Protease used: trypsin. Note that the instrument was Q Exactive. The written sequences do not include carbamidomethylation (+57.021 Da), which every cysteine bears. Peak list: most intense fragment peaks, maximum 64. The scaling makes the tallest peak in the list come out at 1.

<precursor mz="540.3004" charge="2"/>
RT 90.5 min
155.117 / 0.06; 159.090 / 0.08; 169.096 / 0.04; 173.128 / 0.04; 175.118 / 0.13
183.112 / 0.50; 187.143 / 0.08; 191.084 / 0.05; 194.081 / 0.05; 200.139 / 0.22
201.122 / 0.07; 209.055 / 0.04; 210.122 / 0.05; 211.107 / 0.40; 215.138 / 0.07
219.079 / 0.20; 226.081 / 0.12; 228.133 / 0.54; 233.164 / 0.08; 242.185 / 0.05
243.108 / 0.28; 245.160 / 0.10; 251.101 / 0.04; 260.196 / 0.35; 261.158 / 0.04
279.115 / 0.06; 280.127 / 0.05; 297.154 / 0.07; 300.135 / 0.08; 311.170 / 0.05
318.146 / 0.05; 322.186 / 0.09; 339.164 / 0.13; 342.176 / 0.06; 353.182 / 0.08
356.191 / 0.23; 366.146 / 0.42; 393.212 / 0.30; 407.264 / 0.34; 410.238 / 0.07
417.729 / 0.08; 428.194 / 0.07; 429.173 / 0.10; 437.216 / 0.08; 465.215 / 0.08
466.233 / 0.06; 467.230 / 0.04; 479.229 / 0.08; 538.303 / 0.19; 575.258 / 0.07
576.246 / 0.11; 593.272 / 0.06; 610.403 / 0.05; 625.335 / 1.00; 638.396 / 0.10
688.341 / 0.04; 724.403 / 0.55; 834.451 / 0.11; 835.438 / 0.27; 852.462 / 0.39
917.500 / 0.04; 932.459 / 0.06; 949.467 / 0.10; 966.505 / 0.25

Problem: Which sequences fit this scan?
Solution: LNQVSMFIK, 0.99

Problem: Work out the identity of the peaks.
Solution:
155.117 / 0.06 [none]; 159.090 / 0.08 [none]; 169.096 / 0.04 [none]; 173.128 / 0.04 [none]; 175.118 / 0.13 [none]
183.112 / 0.50 [none]; 187.143 / 0.08 [none]; 191.084 / 0.05 [SM-CO internal]; 194.081 / 0.05 [none]; 200.139 / 0.22 [a2]
201.122 / 0.07 [none]; 209.055 / 0.04 [none]; 210.122 / 0.05 [b2-H2O]; 211.107 / 0.40 [b2-NH3]; 215.138 / 0.07 [none]
219.079 / 0.20 [SM internal]; 226.081 / 0.12 [none]; 228.133 / 0.54 [b2]; 233.164 / 0.08 [FI-CO internal]; 242.185 / 0.05 [y2-H2O]
243.108 / 0.28 [NQ internal]; 245.160 / 0.10 [none]; 251.101 / 0.04 [none]; 260.196 / 0.35 [y2]; 261.158 / 0.04 [FI internal]
279.115 / 0.06 [MF internal]; 280.127 / 0.05 [none]; 297.154 / 0.07 [none]; 300.135 / 0.08 [VSM-H2O internal]; 311.170 / 0.05 [none]
318.146 / 0.05 [VSM internal]; 322.186 / 0.09 [none]; 339.164 / 0.13 [b3-NH3]; 342.176 / 0.06 [NQV internal]; 353.182 / 0.08 [none]
356.191 / 0.23 [b3]; 366.146 / 0.42 [SMF internal]; 393.212 / 0.30 [none]; 407.264 / 0.34 [y3]; 410.238 / 0.07 [none]
417.729 / 0.08 [y7-H2O²⁺]; 428.194 / 0.07 [none]; 429.173 / 0.10 [none]; 437.216 / 0.08 [none]; 465.215 / 0.08 [VSMF internal]
466.233 / 0.06 [none]; 467.230 / 0.04 [none]; 479.229 / 0.08 [SMFI internal]; 538.303 / 0.19 [y4]; 575.258 / 0.07 [none]
576.246 / 0.11 [none]; 593.272 / 0.06 [none]; 610.403 / 0.05 [none]; 625.335 / 1.00 [y5]; 638.396 / 0.10 [none]
688.341 / 0.04 [none]; 724.403 / 0.55 [y6]; 834.451 / 0.11 [y7-H2O]; 835.438 / 0.27 [y7-NH3]; 852.462 / 0.39 [y7]
917.500 / 0.04 [none]; 932.459 / 0.06 [none]; 949.467 / 0.10 [none]; 966.505 / 0.25 [y8]

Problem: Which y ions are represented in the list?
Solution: y2, y3, y4, y5, y6, y7 and y8.

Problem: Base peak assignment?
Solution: The peak at m/z 625.335 is y5: the last 5 residues (SMFIK), charge 1+.

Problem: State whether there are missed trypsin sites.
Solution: None.